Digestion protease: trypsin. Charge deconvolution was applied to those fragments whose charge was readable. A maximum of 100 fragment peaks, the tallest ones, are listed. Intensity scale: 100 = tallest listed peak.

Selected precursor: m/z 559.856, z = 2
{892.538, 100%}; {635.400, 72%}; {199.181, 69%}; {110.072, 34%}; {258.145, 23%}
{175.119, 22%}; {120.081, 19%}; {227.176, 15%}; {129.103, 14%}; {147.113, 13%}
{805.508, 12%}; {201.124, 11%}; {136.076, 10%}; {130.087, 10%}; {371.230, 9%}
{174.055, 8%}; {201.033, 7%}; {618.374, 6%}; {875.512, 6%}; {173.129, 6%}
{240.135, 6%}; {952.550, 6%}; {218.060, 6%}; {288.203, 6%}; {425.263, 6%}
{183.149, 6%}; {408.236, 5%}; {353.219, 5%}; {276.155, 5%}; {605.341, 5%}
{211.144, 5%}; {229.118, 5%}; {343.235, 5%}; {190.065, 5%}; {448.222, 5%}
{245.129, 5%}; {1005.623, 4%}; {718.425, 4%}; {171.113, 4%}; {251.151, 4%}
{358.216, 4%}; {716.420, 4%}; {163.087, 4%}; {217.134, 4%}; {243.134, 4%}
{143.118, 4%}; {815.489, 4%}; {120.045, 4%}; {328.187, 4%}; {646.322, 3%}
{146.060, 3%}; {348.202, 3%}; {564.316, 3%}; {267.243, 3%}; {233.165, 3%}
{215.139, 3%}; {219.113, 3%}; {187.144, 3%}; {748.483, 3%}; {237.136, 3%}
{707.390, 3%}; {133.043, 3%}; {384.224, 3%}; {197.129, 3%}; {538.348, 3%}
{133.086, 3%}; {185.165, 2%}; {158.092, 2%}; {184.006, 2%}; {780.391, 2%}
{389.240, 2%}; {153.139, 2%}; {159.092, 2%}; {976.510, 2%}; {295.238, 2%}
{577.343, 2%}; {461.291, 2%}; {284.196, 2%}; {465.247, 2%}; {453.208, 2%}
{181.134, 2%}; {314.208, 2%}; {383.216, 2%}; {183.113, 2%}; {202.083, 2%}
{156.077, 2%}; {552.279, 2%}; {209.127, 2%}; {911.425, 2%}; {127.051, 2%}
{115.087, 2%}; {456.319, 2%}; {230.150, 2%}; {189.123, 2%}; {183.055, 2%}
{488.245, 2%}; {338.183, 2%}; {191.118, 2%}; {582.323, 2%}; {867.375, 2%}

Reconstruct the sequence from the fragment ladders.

The precursor ion (m/z 559.856, charge 2+) has a neutral mass of 1117.697 Da.

y-ion ladder, read starting at the C-terminus, from H2O plus a proton (19.018):
y1 175.119: +156.101 = R
y2 288.203: +113.084 = L/I
y3 425.263: +137.060 = H
y4 538.348: +113.085 = L/I
y5 635.400: +97.052 = P
y6 748.483: +113.083 = L/I
y7 805.508: +57.025 = G
y8 892.538: +87.030 = S
y9 1005.623: +113.085 = L/I
From the last y ion up to MH+: 113.08 = L/I

Start at 1.007 (a proton) and follow the b series from the N-terminus:
b2 227.176: +226.169 = possibly L/I + L/I
b3 314.208: +87.032 = S
b4 371.230: +57.022 = G

LISGLPLHIR matches; calculated mass 1117.697 Da. Note that the steps do not separate L from I.

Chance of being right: 99%
Peaks accounted for: [(175.119, "y(1) +R"), (288.203, "y(2) +I"), (425.263, "y(3) +H"), (538.348, "y(4) +L"), (635.400, "y(5) +P"), (748.483, "y(6) +L"), (805.508, "y(7) +G"), (892.538, "y(8) +S"), (1005.623, "y(9) +I"), (227.176, "b(2) +LI"), (314.208, "b(3) +S"), (371.230, "b(4) +G"), (158.092, "y(1)-NH3"), (408.236, "y(3)-NH3"), (618.374, "y(5)-NH3"), (875.512, "y(8)-NH3"), (353.219, "b(4)-H2O"), (199.181, "a(2)"), (343.235, "a(4)"), (143.118, "internal-GL-CO"), (171.113, "internal-GL"), (173.129, "internal-IS-CO"), (183.113, "internal-IS-H2O"), (183.149, "internal-LP-CO"), (201.124, "internal-IS"), (211.144, "internal-LP"), (240.135, "internal-ISG-H2O"), (251.151, "internal-LH"), (258.145, "internal-ISG"), (348.202, "internal-PLH"), (461.291, "internal-LPLH"), (110.072, "imm(H)")]